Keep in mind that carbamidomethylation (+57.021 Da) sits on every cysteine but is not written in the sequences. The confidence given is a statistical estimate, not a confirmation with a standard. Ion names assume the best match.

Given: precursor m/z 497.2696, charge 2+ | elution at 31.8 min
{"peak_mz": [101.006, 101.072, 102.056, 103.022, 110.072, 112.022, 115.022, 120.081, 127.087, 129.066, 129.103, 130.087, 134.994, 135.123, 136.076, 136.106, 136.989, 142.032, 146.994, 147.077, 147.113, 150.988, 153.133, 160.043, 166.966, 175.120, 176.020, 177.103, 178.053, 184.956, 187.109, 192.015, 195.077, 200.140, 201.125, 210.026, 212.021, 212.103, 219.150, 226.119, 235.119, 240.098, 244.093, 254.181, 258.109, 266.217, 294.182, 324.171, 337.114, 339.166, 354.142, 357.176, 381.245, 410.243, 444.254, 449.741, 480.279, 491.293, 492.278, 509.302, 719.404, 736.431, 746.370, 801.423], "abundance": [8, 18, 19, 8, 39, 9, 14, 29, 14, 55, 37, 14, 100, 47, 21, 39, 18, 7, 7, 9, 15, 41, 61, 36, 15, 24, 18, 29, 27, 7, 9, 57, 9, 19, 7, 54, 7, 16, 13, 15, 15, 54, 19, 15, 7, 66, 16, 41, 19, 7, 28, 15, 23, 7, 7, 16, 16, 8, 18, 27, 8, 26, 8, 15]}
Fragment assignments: 153.133 y1, 266.217 y2, 381.245 y3, 509.302 y4, 736.431 y6, 258.109 b2, 135.123 y1-H2O, 136.106 y1-NH3, 491.293 y4-H2O, 492.278 y4-NH3, 719.404 y6-NH3, 240.098 b2-H2O, 354.142 b3-H2O, 102.056 a1, 357.176 int LQD, 101.072 immonium Q
Proposed peptide: EQNLQDIK[Label:13C(6)] (very high, 99%)
Mods: a heavy SILAC label on K8
Precursor error: +1.3 ppm
Cleavages seen: 5 of 7
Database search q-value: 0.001
Organism: Mus musculus
Neutral mass: 992.525 Da
Order not fixed by the main ion series: E1-Q2, N3-L4

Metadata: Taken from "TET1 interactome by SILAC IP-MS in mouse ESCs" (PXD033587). The sample derives from Mus musculus. The study asks whether TET1 has catalytic activity-independent functions at bivalent genes in mouse embryonic stem cells by mapping its protein interactome. FLAG-tagged TET1 immunoprecipitates were compared with empty-vector immunoprecipitates by SILAC, in two label-swapped biological replicates. Sample details: material: embryonic stem cells; silac mix: Tet1 FLAG IP (light) vs empty vector IP (heavy). Proteins were proteolysed with trypsin. Note that the data were acquired on LTQ Orbitrap Velos with HCD fragmentation.